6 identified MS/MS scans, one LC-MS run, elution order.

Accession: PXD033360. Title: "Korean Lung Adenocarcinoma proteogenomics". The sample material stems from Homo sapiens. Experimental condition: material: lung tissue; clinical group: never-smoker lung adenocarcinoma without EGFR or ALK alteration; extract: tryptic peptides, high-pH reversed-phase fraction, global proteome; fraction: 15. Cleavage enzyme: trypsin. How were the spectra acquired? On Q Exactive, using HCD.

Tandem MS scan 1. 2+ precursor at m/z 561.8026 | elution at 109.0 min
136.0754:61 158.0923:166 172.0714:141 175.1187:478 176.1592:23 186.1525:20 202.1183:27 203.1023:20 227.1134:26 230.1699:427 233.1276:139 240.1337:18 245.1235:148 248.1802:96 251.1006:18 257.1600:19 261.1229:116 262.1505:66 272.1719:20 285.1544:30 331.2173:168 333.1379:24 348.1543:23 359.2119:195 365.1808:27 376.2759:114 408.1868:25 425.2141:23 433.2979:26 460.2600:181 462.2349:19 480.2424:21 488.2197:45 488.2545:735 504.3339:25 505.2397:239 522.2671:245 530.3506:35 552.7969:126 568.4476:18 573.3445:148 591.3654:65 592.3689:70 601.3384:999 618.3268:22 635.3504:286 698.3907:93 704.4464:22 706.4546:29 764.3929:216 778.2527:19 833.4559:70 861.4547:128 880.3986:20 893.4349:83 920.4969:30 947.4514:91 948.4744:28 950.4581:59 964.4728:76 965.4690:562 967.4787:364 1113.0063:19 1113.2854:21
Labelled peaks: 175.1187 = y1 | 262.1505 = y2 | 425.2141 = y3 | 522.2671 = y4 | 635.3504 = y5 | 764.3929 = y6 | 359.2119 = b1 | 488.2545 = b2 | 601.3384 = b3 | 698.3907 = b4 | 861.4547 = b5 | 158.0923 = y1-NH3 | 245.1235 = y2-NH3 | 408.1868 = y3-NH3 | 505.2397 = y4-NH3 | 618.3268 = y5-NH3 | 331.2173 = a1 | 460.2600 = a2 | 573.3445 = a3 | 833.4559 = a5 | 552.7969 = prec-H2O^2 | 233.1276 = internal PY-CO | 251.1006 = internal YS | 261.1229 = internal PY | 348.1543 = internal PYS | 136.0754 = imm(Y) | 230.1699 = intact tag
Sequence: [+229.1629]-EELPYSR, 99%
Mass error: -1.2 ppm
Taxon: Homo sapiens

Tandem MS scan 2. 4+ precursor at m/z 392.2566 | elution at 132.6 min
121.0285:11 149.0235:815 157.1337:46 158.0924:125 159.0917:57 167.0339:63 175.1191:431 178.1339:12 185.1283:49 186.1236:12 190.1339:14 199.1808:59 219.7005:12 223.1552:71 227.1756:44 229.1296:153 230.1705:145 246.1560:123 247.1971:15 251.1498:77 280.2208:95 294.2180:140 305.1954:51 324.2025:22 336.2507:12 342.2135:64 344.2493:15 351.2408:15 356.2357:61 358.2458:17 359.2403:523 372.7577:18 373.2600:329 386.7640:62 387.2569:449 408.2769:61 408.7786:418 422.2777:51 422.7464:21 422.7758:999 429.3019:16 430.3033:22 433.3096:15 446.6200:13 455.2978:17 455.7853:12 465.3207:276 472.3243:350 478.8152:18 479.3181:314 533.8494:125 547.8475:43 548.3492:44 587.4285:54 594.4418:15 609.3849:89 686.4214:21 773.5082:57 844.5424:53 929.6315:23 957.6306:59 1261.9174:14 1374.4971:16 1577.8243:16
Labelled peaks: 175.1191 = y1 | 246.1560 = y2 | 359.2403 = y3 | 472.3243 = y4 | 609.3849 = y5 | 305.1954 = y5^2 | 587.4285 = b1 | 294.2180 = b1^2 | 773.5082 = b2 | 387.2569 = b2^2 | 844.5424 = b3 | 422.7758 = b3^2 | 957.6306 = b4 | 479.3181 = b4^2 | 547.8475 = b5^2 | 158.0924 = y1-NH3 | 229.1296 = y2-NH3 | 342.2135 = y3-NH3 | 455.2978 = y4-NH3 | 929.6315 = a4 | 157.1337 = internal AL-CO | 185.1283 = internal AL | 199.1808 = internal IL-CO | 223.1552 = internal LH-CO | 227.1756 = internal IL | 251.1498 = internal LH | 159.0917 = imm(W) | 230.1705 = intact tag | 548.3492 = b5^2+i
Sequence: [+229.1629]-K[+229.1629]WALHILAR, 99%
Mass error: +0.1 ppm
Taxon: Homo sapiens

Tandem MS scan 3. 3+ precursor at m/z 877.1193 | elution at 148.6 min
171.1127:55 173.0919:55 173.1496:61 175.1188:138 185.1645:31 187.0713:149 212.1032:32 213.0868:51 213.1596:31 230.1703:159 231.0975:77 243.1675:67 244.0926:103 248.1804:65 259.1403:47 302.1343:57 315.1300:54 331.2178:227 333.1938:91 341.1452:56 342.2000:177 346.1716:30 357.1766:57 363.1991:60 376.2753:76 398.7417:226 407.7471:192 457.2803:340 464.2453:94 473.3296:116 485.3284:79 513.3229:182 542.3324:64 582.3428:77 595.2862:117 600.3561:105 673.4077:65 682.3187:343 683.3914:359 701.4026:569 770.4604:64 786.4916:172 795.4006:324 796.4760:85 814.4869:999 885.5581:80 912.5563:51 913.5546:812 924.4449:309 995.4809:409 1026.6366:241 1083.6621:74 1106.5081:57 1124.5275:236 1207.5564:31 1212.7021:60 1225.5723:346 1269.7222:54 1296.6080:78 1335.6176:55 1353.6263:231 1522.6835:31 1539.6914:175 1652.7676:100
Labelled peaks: 175.1188 = y1 | 363.1991 = y3 | 464.2453 = y4 | 595.2862 = y5 | 682.3187 = y6 | 795.4006 = y7 | 924.4449 = y8 | 995.4809 = y9 | 1124.5275 = y10 | 1225.5723 = y11 | 1296.6080 = y12 | 1353.6263 = y13 | 1539.6914 = y15 | 1652.7676 = y16 | 259.1403 = y2-NH3 | 346.1716 = y3-NH3 | 1106.5081 = y10-H2O | 1207.5564 = y11-H2O | 1335.6176 = y13-H2O | 513.3229 = b3-CH4SO | 600.3561 = b4-CH4SO | 701.4026 = b5-CH4SO | 814.4869 = b6-CH4SO | 913.5546 = b7-CH4SO | 1026.6366 = b8-CH4SO | 1083.6621 = b9-CH4SO | 1212.7021 = b10-CH4SO | 1269.7222 = b11-CH4SO | 244.0926 = internal GEG | 302.1343 = internal ATE | 315.1300 = internal GEGA | 357.1766 = internal LGEG | 230.1703 = intact tag
Sequence: [+229.1629]-M[+15.9949]TVSTLVLGEGATEAEISMTSTR, 90%
Mass error: +6.5 ppm
Taxon: Homo sapiens

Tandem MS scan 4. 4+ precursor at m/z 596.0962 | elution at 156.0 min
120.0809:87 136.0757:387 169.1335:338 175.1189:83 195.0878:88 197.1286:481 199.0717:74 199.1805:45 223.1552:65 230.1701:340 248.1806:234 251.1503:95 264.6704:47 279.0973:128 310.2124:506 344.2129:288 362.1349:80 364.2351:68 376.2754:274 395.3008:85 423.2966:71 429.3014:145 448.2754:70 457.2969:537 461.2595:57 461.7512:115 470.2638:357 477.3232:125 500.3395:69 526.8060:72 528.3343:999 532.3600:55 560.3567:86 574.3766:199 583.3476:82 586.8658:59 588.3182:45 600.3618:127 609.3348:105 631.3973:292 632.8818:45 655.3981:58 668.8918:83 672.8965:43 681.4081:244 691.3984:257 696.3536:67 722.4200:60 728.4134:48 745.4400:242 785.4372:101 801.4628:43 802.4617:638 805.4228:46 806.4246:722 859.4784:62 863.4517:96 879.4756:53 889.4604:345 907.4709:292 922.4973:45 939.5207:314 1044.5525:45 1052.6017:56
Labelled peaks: 376.2754 = y1 | 477.3232 = y2 | 574.3766 = y3 | 631.3973 = y4 | 745.4400 = y5 | 802.4617 = y6 | 939.5207 = y7 | 470.2638 = y7^2 | 1052.6017 = y8 | 526.8060 = y8^2 | 583.3476 = y9^2 | 632.8818 = y10^2 | 681.4081 = y11^2 | 344.2129 = b1 | 457.2969 = b2 | 528.3343 = b3 | 691.3984 = b4 | 806.4246 = b5 | 907.4709 = b6 | 728.4134 = y5-NH3 | 785.4372 = y6-NH3 | 922.4973 = y7-NH3 | 461.2595 = y7-H2O^2 | 461.7512 = y7-NH3^2 | 672.8965 = y11-NH3^2 | 889.4604 = b6-H2O | 429.3014 = a2 | 500.3395 = a3 | 879.4756 = a6 | 169.1335 = internal PV-CO | 195.0878 = internal HG | 197.1286 = internal PV | 223.1552 = internal IH-CO | 251.1503 = internal IH | 279.0973 = internal YD | 310.2124 = internal LPV | 364.2351 = internal LIH | 423.2966 = internal LPVL | 560.3567 = internal PVLIH | 136.0757 = imm(Y) | 230.1701 = intact tag
Sequence: [+229.1629]-NLAYDTLPVLIHGNGPTK[+229.1629], 99%
Mass error: +1.5 ppm
Taxon: Homo sapiens

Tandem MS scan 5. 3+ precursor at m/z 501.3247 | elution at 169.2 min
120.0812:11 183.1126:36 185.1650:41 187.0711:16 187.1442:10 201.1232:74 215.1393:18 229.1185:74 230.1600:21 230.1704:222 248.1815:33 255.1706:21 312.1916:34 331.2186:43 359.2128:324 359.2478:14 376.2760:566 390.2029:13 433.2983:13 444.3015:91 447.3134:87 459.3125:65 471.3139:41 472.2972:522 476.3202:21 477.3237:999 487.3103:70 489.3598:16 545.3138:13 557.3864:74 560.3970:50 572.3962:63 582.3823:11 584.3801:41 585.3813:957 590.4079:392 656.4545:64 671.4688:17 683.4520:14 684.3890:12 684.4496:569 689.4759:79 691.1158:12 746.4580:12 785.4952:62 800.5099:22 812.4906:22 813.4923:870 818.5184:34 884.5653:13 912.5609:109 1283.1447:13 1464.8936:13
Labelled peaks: 376.2760 = y1 | 477.3237 = y2 | 590.4079 = y3 | 689.4759 = y4 | 818.5184 = y5 | 359.2128 = b1 | 472.2972 = b2 | 585.3813 = b3 | 684.4496 = b4 | 813.4923 = b5 | 912.5609 = b6 | 359.2478 = y1-NH3 | 459.3125 = y2-H2O | 230.1600 = y2-H2O^2 | 572.3962 = y3-H2O | 671.4688 = y4-H2O | 800.5099 = y5-H2O | 331.2186 = a1 | 444.3015 = a2 | 557.3864 = a3 | 656.4545 = a4 | 785.4952 = a5 | 884.5653 = a6 | 187.1442 = internal LT-CO | 201.1232 = internal VE-CO | 215.1393 = internal LT | 229.1185 = internal VE | 230.1704 = intact tag
Sequence: [+229.1629]-EILVEVLTK[+229.1629], 99%
Mass error: -0.7 ppm
Taxon: Homo sapiens

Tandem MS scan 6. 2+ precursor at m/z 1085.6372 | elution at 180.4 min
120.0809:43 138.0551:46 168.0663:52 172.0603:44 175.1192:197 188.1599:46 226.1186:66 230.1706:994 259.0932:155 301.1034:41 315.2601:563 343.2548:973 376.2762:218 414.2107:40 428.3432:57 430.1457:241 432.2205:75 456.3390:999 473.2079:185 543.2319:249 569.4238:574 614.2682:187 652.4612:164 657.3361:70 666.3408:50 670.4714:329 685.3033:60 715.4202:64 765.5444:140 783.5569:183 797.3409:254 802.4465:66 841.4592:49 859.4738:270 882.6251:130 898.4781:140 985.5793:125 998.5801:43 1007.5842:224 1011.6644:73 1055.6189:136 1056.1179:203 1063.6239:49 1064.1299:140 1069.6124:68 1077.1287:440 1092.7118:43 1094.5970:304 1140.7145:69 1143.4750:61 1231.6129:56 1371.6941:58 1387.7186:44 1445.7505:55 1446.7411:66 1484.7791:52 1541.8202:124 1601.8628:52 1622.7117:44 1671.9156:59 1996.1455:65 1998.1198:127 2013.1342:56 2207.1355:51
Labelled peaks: 175.1192 = y1 | 432.2205 = y3 | 802.4465 = y6 | 1387.7186 = y11 | 1601.8628 = y13 | 343.2548 = b1 | 456.3390 = b2 | 569.4238 = b3 | 670.4714 = b4 | 783.5569 = b5 | 882.6251 = b6 | 1011.6644 = b7 | 1140.7145 = b8 | 1996.1455 = b15 | 998.5801 = b15^2 | 414.2107 = y3-H2O | 652.4612 = b4-H2O | 765.5444 = b5-H2O | 315.2601 = a1 | 428.3432 = a2 | 1077.1287 = prec-NH3^2 | 259.0932 = internal EE | 230.1706 = intact tag
Sequence: [+229.1629]-ILITIVEEVETLRQER, 99%
Mass error: +1.2 ppm
Taxon: Homo sapiens